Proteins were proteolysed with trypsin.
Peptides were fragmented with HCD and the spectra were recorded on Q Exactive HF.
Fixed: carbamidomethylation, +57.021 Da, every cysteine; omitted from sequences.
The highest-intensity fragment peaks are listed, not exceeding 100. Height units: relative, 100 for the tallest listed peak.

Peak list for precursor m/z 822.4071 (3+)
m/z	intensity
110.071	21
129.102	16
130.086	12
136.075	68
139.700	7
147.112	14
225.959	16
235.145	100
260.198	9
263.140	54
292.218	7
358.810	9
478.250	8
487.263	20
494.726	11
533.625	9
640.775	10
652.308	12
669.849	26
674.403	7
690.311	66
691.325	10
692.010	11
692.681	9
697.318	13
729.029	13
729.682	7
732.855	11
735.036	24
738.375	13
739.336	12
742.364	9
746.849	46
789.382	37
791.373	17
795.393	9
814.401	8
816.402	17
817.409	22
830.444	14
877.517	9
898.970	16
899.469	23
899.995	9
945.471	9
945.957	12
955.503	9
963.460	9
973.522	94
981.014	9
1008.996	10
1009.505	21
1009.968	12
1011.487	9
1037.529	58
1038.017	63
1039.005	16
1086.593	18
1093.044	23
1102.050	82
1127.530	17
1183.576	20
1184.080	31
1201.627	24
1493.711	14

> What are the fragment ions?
[(110.071, "immonium H"), (129.102, "y1-H2O"), (130.086, "y1-NH3"), (136.075, "immonium Y"), (147.112, "y1"), (235.145, "a2"), (260.198, "y2"), (263.140, "b2"), (478.250, "y9-H2O^2+"), (487.263, "y9^2+"), (669.849, "y12^2+"), (690.311, "b12^2+"), (735.036, "y20^3+"), (738.375, "y13^2+"), (746.849, "b13^2+"), (789.382, "y21^3+"), (795.393, "b14^2+"), (816.402, "precursor-H2O^3+"), (830.444, "y15^2+"), (898.970, "y16^2+"), (899.469, "y16^2+ isotope"), (955.503, "y9-H2O"), (973.522, "y9"), (1008.996, "y18^2+"), (1009.505, "y18^2+ isotope"), (1037.529, "y19^2+"), (1086.593, "y10"), (1093.044, "y20-H2O^2+"), (1102.050, "y20^2+"), (1127.530, "b10"), (1183.576, "y21^2+"), (1184.080, "y21^2+ isotope"), (1201.627, "y11")]

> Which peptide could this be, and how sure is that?
VYEGGYHALHHDLPEVAESTLK (confidence 99%)